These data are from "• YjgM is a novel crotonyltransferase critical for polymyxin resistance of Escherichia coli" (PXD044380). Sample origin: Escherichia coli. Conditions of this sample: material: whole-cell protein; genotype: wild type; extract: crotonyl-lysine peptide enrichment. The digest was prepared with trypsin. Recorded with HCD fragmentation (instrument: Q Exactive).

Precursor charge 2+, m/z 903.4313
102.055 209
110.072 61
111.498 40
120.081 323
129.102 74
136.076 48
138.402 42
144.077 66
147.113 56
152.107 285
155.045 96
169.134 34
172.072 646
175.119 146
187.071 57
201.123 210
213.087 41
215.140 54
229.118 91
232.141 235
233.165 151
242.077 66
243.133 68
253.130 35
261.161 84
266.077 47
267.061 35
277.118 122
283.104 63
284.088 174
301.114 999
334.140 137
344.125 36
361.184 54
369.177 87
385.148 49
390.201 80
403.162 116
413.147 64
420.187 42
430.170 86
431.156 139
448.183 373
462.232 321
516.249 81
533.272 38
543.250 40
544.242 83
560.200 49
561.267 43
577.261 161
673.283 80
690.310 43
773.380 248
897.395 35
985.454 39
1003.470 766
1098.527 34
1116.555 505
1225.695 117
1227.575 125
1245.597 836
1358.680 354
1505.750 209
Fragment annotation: y1 +R 175.119, y2 +G 232.141, y3 +E 361.184, y4 +T 462.232, y5 +D 577.261, y6 +K(+68.03) 773.380, y8 +TE 1003.470, y9 +I 1116.555, y10 +E 1245.597, y11 +I 1358.680, y12 +F 1505.750, b2 +NG 172.072, b3 +E 301.114, b4 +F 448.183, b5 +I 561.267, b6 +E 690.310, y8-H2O 985.454, b2-NH3 155.045, b3-H2O 283.104, b3-NH3 284.088, b4-H2O 430.170, b4-NH3 431.156, b5-NH3 544.242, b6-NH3 673.283, a2 144.077, a4 420.187, a5 533.272, internal GE 187.071, internal IT 215.140, internal FI-CO 233.165, internal IE 243.133, internal FI 261.161, internal EF 277.118, internal GEF 334.140, internal EFI 390.201, imm E 102.055, imm F 120.081
Possible sequences:
- NGEFIEITEK(+68.03)DTEGR (0.99)
Modified residues: crotonylation on K10 | Calculated mass: 1804.8479 Da | Cleavages seen: 12 of 14 | Taxon: Escherichia coli | Observed mass: 1804.848 Da